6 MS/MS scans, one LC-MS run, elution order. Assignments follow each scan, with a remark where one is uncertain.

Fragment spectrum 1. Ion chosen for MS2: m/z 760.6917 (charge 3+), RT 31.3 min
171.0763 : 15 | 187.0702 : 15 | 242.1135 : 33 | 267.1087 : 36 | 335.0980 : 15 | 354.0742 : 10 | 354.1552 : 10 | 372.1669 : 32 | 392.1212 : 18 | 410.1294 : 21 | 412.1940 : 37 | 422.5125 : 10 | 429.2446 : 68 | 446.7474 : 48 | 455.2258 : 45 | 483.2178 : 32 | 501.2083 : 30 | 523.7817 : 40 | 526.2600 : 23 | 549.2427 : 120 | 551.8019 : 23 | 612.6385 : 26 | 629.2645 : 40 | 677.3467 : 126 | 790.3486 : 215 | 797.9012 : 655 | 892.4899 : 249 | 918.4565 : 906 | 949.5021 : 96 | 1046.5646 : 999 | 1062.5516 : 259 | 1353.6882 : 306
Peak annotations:
mz,ion
171.08,internal-P[Oxidation]G
187.07,b2
242.11,internal-P[Oxidation]GA
429.24,y5
446.75,y10++
483.22,internal-P[Oxidation]GAP[Oxidation]GA
523.78,y12++
549.24,internal-P[Oxidation]GAP[Oxidation]GH
677.35,y15++
797.90,y18++
892.49,y10
918.46,y21++
949.50,y11
1046.56,y12
1353.69,y15
Best hit: GENGSP[Oxidation]GAP[Oxidation]GAP[Oxidation]GHPGPP[Oxidation]GPVGPAGK
Probability: 30%
Alternatives: none of these (confidence 70%)

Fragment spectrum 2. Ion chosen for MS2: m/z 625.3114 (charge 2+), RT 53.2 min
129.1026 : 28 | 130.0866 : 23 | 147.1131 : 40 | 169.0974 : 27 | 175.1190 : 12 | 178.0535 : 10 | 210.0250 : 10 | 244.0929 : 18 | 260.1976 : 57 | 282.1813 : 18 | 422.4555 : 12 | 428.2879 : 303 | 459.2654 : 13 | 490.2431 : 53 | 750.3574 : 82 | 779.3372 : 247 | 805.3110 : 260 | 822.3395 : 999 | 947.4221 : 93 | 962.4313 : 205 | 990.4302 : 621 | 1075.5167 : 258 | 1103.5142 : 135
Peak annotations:
mz,ion
129.10,y1-H2O
130.09,y1-NH3
147.11,y1
169.10,internal-PA
260.20,y2
282.18,internal-PAI
428.29,y4
459.27,y8++
490.24,internal-DAFR
805.31,b7-NH3
822.34,b7
962.43,a9
990.43,b9
1075.52,a10
1103.51,b10
Best hit: [Carbamyl]-SSDAFRDPAIK
Probability: 35%
Alternatives: none of these (confidence 65%)

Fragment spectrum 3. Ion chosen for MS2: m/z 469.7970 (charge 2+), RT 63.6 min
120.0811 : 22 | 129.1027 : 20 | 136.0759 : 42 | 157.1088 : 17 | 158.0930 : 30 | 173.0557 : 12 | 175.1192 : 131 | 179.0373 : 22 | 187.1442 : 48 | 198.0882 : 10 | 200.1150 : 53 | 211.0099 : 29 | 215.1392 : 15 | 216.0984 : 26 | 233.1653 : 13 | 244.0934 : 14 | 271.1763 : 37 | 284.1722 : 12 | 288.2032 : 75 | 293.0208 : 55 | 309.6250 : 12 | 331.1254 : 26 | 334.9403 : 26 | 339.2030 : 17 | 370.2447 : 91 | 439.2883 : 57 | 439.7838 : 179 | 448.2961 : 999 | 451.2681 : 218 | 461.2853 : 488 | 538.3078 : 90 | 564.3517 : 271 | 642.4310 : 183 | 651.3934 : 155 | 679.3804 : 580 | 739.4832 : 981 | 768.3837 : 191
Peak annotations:
mz,ion
157.11,y1-H2O
158.09,y1-NH3
175.12,y1
200.12,b1
271.18,y2-NH3
288.20,y2
339.20,internal-PGAL
370.24,y7++
461.29,parent-NH3++
538.31,b5
642.43,y6
651.39,b6
739.48,y7
Best hit: [Carbamyl]-RPGALLLR
Probability: 85%
Alternatives: none of these (confidence 15%)

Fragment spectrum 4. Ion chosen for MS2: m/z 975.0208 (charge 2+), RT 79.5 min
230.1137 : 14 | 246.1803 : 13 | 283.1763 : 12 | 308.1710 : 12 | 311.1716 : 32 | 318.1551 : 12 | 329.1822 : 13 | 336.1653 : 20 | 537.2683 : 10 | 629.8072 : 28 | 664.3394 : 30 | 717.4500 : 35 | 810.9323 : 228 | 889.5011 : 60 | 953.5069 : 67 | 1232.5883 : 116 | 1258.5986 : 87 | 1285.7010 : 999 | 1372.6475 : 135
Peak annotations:
mz,ion
230.11,b2
246.18,y2
311.17,b3-H2O
318.16,internal-PTH-H2O
329.18,b3
336.17,internal-PTH
664.34,b6
717.45,y7
810.93,y16++
889.50,y9
1232.59,b12
1285.70,y13
1372.65,b14-H2O
Best hit: [Carbamyl]-VSVPTHPEAVGDASLTVVK
Probability: 35%
Alternatives: none of these (confidence 65%)

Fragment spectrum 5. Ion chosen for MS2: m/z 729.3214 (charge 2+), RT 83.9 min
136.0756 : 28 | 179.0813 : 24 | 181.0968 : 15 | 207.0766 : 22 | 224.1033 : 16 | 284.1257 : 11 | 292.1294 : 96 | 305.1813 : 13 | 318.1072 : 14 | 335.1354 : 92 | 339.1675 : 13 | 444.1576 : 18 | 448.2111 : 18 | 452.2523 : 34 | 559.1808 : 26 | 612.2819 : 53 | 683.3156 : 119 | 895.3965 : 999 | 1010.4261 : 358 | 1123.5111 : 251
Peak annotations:
mz,ion
136.08,imm Y
179.08,a1
207.08,b1
284.13,internal-PDA
305.18,y3
318.11,b2-NH3
335.14,b2
444.16,internal-PDAC[Carbamidomethyl]
452.25,y4
612.28,y5
683.32,y6
895.40,y8
1010.43,y9
1123.51,y10
Best hit: [Carbamyl]-YQIDPDAC[Carbamidomethyl]FSAK
Probability: 85%
Alternatives: none of these (confidence 15%)

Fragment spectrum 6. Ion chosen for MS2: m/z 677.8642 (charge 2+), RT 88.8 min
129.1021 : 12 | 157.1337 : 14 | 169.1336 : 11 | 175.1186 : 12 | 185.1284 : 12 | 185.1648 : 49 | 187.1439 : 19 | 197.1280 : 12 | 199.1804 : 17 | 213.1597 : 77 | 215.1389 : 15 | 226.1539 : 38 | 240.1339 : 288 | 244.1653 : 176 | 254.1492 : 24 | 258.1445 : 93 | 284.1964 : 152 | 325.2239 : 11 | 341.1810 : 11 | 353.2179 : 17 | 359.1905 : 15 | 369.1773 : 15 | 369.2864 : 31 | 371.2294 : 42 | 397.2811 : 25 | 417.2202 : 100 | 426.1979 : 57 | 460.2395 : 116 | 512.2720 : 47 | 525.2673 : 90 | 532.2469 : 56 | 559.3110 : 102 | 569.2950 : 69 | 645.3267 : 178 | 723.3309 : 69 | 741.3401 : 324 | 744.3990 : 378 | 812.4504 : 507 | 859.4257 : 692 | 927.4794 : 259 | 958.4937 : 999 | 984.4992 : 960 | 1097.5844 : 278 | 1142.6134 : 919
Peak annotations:
mz,ion
129.10,y1-H2O
226.15,y2-H2O
240.13,b2-H2O
244.17,y2
254.15,internal-GPV
258.14,b2
284.20,internal-LLG
341.18,y3-H2O
353.22,b3-H2O
359.19,y3
369.18,internal-DGPV
371.23,b3
460.24,y4
512.27,internal-PVVTD
525.27,b5-H2O
559.31,y5
812.45,y8
927.48,y9
984.50,y10
1097.58,y11
Best hit: [Carbamyl]-TLLGDGPVVTDPK
Probability: 80%
Alternatives: none of these (confidence 20%)

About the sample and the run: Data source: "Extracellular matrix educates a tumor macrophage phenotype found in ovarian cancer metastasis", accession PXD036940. The sample originates from Homo sapiens. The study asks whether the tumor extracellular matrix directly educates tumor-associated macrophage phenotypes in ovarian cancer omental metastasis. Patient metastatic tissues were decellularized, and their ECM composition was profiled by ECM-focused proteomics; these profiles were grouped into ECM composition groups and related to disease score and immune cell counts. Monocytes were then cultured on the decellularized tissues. The proteins were cleaved with trypsin. For these measurements the instrument was Q Exactive.